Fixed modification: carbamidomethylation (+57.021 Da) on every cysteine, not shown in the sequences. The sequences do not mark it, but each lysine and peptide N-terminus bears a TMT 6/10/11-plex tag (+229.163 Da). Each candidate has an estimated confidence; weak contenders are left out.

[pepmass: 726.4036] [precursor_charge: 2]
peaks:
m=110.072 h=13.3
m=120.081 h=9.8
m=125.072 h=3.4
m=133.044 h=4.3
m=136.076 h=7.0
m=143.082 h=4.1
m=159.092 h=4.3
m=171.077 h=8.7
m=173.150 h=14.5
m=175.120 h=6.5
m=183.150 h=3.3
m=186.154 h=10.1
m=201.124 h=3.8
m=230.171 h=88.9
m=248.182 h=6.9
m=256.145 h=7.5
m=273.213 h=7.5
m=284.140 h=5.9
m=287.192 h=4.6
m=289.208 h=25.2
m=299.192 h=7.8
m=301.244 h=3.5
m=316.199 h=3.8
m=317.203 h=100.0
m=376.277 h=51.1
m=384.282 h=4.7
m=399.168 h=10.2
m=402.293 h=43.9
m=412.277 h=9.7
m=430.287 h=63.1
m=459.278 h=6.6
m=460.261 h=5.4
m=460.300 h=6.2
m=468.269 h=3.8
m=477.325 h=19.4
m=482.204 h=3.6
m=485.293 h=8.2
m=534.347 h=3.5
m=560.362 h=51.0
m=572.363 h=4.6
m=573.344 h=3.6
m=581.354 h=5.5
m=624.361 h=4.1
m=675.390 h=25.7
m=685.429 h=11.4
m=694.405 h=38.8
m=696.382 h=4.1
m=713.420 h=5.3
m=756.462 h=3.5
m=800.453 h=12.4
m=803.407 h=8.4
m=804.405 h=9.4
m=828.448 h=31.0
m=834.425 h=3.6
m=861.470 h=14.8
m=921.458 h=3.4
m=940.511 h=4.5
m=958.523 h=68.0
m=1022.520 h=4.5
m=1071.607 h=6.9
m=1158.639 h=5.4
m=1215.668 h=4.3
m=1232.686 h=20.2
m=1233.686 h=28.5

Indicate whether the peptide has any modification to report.
Yes. Modification(s): deamidation on N5 and oxidation on M6.

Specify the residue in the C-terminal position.
K (lysine).

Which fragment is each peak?
b1 (317.203), cleaved tag (230.171), y6-CH4SO (958.523), b2 (430.287), y1 (376.277), y3-CH4SO (560.362), a2 (402.293), prec-CH4SO 2+ (694.405), b5 (828.448), y4-CH4SO (675.390), a1 (289.208), y2 (477.325), y5-CH4SO (861.470), a5 (800.453), a4 (685.429), internal-PWN[Deamidated] (399.168), b2-H2O (412.277), y7-CH4SO (1071.607), y2-NH3 (460.300), b4 (713.420), y6 (1022.520), imm. W (159.092), y3 (624.361)

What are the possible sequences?
1. SLPWN[Deamidated]M[Oxidation]TK (0.99)